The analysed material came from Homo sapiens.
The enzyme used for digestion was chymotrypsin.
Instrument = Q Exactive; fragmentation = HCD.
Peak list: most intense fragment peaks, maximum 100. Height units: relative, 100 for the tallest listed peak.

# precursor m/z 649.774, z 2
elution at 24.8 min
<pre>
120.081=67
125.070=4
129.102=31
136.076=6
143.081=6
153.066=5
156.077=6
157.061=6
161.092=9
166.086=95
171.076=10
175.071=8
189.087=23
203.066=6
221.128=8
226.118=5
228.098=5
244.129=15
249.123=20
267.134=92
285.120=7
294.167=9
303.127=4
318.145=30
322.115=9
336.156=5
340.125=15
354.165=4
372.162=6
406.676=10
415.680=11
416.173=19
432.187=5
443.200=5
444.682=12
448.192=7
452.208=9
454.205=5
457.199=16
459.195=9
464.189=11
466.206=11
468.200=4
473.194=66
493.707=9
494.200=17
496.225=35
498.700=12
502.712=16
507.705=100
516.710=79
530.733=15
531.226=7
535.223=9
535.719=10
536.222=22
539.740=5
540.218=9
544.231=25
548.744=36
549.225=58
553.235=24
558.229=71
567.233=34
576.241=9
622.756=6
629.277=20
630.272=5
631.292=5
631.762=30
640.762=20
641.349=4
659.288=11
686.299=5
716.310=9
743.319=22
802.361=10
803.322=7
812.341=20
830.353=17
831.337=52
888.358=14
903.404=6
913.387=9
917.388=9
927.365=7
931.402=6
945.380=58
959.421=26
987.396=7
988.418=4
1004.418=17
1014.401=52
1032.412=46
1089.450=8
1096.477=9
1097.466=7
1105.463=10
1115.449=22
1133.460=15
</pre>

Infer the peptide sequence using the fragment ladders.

With a charge of 2+, the precursor at m/z 649.774 amounts to 1297.533 Da as a neutral molecule.

The y series is read from the C-terminus and starts from water plus a proton (19.018):
y1 166.086: +147.068 = F
y2 267.134: +101.048 = T
y3 354.165: +87.031 = S
y? 803.322: +449.157 = a gap, left open
y? 959.421: +156.099 = R
y? 1096.477: +137.056 = H
Remainder from the last y ion to MH+: 202.06 = maybe A + M, or D + S; order not shown

In the b series, reading runs from the N-terminus and begins at a proton (1.007):
b2 203.066: +202.059 = maybe A + M, or D + S; order not shown
b3 340.125: +137.059 = H
b4 496.225: +156.100 = R
b5 659.288: +163.063 = Y
b6 716.310: +57.022 = G
b7 831.337: +115.027 = D
b8 888.358: +57.021 = G
b9 945.380: +57.022 = G
b10 1032.412: +87.032 = S
b11 1133.460: +101.048 = T
Whole peptide (MH+, less water) minus the last b ion: 147.07 = F

From these steps alone: {202.059}HRYGDGGSTF.

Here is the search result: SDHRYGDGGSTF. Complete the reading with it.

202.059 = SD (calculated 202.059)
Calculated mass 1297.532 Da; observed 1297.533 Da.

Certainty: 99%
Annotated peaks: b10-18^2+ at 507.705, y1 at 166.086, y2 at 267.134, b10^2+ at 516.710, b11-18^2+ at 558.229, imm F at 120.081, b9^2+ at 473.194, b9 at 945.380, b7 at 831.337, b10-18 at 1014.401, b10 at 1032.412, y10^2+ at 548.744, b4 at 496.225, b11^2+ at 567.233, y9 at 959.421, ST internal at 189.087, b11-18 at 1115.449, p-18^2+ at 640.762, y2-18 at 249.123, b7^2+ at 416.173, a10 at 1004.418, b3 at 340.125, b11 at 1133.460, b8 at 888.358, b8^2+ at 444.682, b5 at 659.288, b9-18^2+ at 464.189, a11 at 1105.463, ST-18 internal at 171.076, b6 at 716.310, HR internal at 294.167, ST-28 internal at 161.092, y10 at 1096.477, b3-18 at 322.115, a9 at 917.388, a2 at 175.071, y8 at 803.322, b9-18 at 927.365, b2 at 203.066, imm Y at 136.076, a5 at 631.292, y10-18^2+ at 539.740, y3-18 at 336.156, GGST internal at 303.127, y3 at 354.165